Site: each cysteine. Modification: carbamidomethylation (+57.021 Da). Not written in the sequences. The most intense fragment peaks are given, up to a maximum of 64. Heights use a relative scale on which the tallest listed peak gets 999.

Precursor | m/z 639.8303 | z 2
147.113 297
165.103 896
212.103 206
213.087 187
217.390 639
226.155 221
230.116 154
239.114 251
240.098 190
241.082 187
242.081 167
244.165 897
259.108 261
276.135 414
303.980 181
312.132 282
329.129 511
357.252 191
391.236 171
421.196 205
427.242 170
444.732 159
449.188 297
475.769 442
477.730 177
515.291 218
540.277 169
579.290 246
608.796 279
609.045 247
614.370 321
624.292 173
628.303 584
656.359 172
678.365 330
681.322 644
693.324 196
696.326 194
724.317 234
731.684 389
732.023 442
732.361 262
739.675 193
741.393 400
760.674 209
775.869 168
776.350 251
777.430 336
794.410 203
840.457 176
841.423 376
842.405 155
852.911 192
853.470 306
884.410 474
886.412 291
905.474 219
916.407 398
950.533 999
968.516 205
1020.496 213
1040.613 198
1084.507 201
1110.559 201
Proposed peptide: APCPPGASPSLPK
ID confidence: 99%
Modified residues: only the fixed ones
Precursor error: +1.7 ppm
Cleavages seen: 6 of 12
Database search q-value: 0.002
From protein: Immunoglobulin superfamily DCC subclass member 4 (IGDCC4, F1MGX7)
Position in protein: 1232-1244
Protein's organism: Bos taurus
Precursor neutral mass: 1277.646 Da
Fragment annotation:
147.113 297 y1
165.103 896 ?
212.103 206 ?
213.087 187 ?
217.390 639 ?
226.155 221 y2-18
230.116 154 ?
239.114 251 ?
240.098 190 ?
241.082 187 ?
242.081 167 ?
244.165 897 y2
259.108 261 ?
276.135 414 ?
303.980 181 ?
312.132 282 ?
329.129 511 b3
357.252 191 y3
391.236 171 ?
421.196 205 ?
427.242 170 y9^2
444.732 159 ?
449.188 297 ?
475.769 442 y10^2
477.730 177 ?
515.291 218 ?
540.277 169 ?
579.290 246 ?
608.796 279 ?
609.045 247 ?
614.370 321 ?
624.292 173 ?
628.303 584 ?
656.359 172 ?
678.365 330 ?
681.322 644 ?
693.324 196 ?
696.326 194 ?
724.317 234 ?
731.684 389 ?
732.023 442 ?
732.361 262 ?
739.675 193 ?
741.393 400 ?
760.674 209 ?
775.869 168 ?
776.350 251 ?
777.430 336 ?
794.410 203 ?
840.457 176 ?
841.423 376 ?
842.405 155 ?
852.911 192 ?
853.470 306 y9
884.410 474 ?
886.412 291 ?
905.474 219 ?
916.407 398 ?
950.533 999 y10
968.516 205 ?
1020.496 213 ?
1040.613 198 ?
1084.507 201 ?
1110.559 201 y11
Likely interfering peptide: FQSSHHPSDM(ox)TSLDQYVERM(ox)K/4 at m/z 639.54, with b2 276.14, y4 579.29, b6 724.32, y6 841.42, y8 1084.51

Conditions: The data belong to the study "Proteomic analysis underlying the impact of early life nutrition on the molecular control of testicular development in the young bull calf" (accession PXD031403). Sample origin: Bos taurus. The sample: material: testes parenchyma. The protease used was trypsin. Instrument: Q Exactive, HCD.